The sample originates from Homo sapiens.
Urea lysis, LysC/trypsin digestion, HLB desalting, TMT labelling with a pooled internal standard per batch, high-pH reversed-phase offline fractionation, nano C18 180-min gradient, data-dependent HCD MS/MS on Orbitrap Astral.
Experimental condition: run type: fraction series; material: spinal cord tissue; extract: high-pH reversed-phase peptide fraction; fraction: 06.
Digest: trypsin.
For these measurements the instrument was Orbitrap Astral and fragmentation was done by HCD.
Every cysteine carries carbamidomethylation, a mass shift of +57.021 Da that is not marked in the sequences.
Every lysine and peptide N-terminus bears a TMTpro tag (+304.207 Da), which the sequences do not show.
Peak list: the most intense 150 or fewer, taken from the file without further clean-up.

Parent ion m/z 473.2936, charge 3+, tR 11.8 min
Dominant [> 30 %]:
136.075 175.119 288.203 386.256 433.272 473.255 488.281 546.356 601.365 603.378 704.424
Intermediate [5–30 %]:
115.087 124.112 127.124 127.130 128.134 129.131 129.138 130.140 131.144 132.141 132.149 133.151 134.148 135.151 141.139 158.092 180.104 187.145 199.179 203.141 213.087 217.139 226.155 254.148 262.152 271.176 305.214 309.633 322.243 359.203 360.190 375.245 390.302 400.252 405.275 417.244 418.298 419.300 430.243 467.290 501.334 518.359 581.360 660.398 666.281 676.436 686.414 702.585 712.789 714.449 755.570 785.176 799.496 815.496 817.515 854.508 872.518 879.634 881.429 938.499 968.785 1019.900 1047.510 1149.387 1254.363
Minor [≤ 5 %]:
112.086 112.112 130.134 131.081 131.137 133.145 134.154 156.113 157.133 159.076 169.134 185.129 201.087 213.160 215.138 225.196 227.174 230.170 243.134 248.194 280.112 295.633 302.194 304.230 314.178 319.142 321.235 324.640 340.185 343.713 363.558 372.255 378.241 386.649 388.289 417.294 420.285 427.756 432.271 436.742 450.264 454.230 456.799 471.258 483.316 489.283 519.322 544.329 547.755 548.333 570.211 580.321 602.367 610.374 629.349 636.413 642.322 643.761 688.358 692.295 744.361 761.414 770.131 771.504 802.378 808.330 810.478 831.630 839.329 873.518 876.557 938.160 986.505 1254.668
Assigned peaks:
immonium R-NH3	112.086
tag reporter	127.124
tag reporter	127.130
tag reporter	128.134
tag reporter	129.131
tag reporter	129.138
tag reporter	130.134
tag reporter	130.140
internal-GT-CO	131.081
tag reporter	131.137
tag reporter	131.144
tag reporter	132.141
tag reporter	132.149
tag reporter	133.145
tag reporter	133.151
tag reporter	134.148
tag reporter	134.154
tag reporter	135.151
internal-LA-CO	157.133
y1-NH3	158.092
internal-GT	159.076
y1	175.119
internal-LA	185.129
internal-TL-CO	187.145
internal-LL-CO	199.179
internal-AE	201.087
internal-TL	215.138
internal-LL	227.174
internal-EL	243.134
y2-NH3	271.176
y2	288.203
tag ion	305.214
a1	405.275
y3	417.244
y8-H2O^2+	427.756
b1	433.272
p-H2O^3+	467.290
y4-NH3	471.258
y4	488.281
y4 isotope	489.283
a2	518.359
b2	546.356
y5	601.365
y5 isotope	602.367
b3	603.378
b4-H2O	686.414
b4	704.424
y6	714.449
b5-H2O	799.496
y7	815.496
b5	817.515
y8-H2O	854.508
y8	872.518
y8 isotope	873.518
Assignment: QIGTLLAELR - 0.99
PTMs: only the fixed ones; Precursor error: -2.5 ppm; Share of listed intensity explained: 58%; Bond coverage: 9 of 9; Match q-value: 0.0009; Source protein: E3 ubiquitin-protein ligase HUWE1 (HUWE1, Q7Z6Z7); Location: 3637-3646; Taxon: Homo sapiens; Neutral mass: 1416.859 Da; Residues the ladder does not order: none